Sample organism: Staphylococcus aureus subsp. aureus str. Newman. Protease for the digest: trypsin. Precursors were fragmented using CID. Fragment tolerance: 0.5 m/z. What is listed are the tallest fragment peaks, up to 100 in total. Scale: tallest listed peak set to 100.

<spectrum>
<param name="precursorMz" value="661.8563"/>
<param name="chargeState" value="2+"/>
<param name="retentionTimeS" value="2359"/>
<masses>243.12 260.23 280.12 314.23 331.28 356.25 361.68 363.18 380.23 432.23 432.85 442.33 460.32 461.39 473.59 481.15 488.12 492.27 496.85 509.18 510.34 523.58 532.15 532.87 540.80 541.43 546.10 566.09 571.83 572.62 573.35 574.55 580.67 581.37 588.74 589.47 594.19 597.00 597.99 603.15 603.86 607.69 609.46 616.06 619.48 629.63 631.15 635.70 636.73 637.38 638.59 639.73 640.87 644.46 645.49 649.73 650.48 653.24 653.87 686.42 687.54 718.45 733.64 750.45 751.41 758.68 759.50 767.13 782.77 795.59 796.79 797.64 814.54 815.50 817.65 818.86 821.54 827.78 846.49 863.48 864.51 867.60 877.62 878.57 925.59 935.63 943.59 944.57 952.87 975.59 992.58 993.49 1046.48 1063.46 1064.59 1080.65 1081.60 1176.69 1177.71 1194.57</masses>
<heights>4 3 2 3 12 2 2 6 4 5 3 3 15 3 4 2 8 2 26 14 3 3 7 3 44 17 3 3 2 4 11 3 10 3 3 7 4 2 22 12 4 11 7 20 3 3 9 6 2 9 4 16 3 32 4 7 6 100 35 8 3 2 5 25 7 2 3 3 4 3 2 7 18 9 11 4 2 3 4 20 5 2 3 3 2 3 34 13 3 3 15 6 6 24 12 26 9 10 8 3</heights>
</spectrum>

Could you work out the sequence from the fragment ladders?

Neutral mass 1321.698 Da (precursor m/z 661.8563, 2+).

y ladder, read from the C-terminal end, beginning with water plus a proton (19.018):
y2 260.23: +241.21 = maybe K/Q + L/I; order not shown
y3 331.28: +71.05 = A
y4 460.32: +129.04 = E
y5 573.35: +113.03 = L/I
y6 686.42: +113.07 = L/I
y7 814.54: +128.12 = K/Q
y8 943.59: +129.05 = E
y9 1080.65: +137.06 = H
Last y -> MH+ (whole peptide): 242.06 = maybe E + L/I, or K/Q + N; order not shown

The b series goes from the N-terminus, and its starting value is a proton (1.007):
b2 243.12: +242.11 = maybe E + L/I, or K/Q + N; order not shown
b3 380.23: +137.11 = H
b4 509.18: +128.95 = E
b5 637.38: +128.20 = K/Q
b6 750.45: +113.07 = L/I
b7 863.48: +113.03 = L/I
b8 992.58: +129.10 = E
b9 1063.46: +70.88 = A
b10 1176.69: +113.23 = L/I
MH+ minus water minus the last b ion: 128.00 = K/Q

These singly charged ions give only part of the sequence: [242.11]HE(K/Q)LLEAL(K/Q). Each L may be isoleucine.

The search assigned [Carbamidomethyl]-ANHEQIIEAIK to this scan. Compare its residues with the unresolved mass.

[Carbamidomethyl]-AN accounts for the 242.11 gap (calc. 242.102).
Total: 1321.699 Da calculated, 1321.698 Da from the precursor.

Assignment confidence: 85%
What each peak is: 260.23: y2, 331.28: y3, 460.32: y4, 573.35: y5, 686.42: y6, 814.54: y7, 943.59: y8, 1080.65: y9, 540.80: y9²⁺, 597.99: y10²⁺, 243.12: b2, 380.23: b3, 509.18: b4, 637.38: b5, 750.45: b6, 863.48: b7, 992.58: b8, 496.85: b8²⁺, 1063.46: b9, 1176.69: b10, 314.23: y3-NH3, 442.33: y4-H2O, 925.59: y8-H2O, 363.18: b3-NH3, 492.27: b4-NH3, 846.49: b7-NH3, 975.59: b8-NH3, 1046.48: b9-NH3, 653.24: prec-H2O²⁺, 461.39: y4 isotope, 510.34: b4 isotope, 687.54: y6 isotope, 751.41: b6 isotope, 815.50: y7 isotope, 864.51: b7 isotope, 944.57: y8 isotope, 993.49: b8 isotope, 1064.59: b9 isotope, 1081.60: y9 isotope